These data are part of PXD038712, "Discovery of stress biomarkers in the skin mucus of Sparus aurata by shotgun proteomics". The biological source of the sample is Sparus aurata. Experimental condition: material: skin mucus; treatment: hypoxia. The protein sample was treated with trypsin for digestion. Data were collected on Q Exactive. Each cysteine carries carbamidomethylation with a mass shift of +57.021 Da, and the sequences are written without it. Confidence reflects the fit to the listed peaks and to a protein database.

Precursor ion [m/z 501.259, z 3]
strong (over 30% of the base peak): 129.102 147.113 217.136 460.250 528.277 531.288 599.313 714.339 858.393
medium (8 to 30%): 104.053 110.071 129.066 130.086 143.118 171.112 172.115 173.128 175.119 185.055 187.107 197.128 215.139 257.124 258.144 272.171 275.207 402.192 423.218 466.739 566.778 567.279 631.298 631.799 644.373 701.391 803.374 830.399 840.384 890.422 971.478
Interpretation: LSLSNGAAGGGAGVEGGK
Conf.: low
Alternatives: none
Measured neutral mass: 1500.755 Da
Ion assignments: y1-H2O 129.102 | y1-NH3 130.086 | y1 147.113 | a2 173.128 | y2-NH3 187.107 | int. GAAG 257.124 | y6-H2O 528.277 | y7-H2O 599.313 | y9-NH3 714.339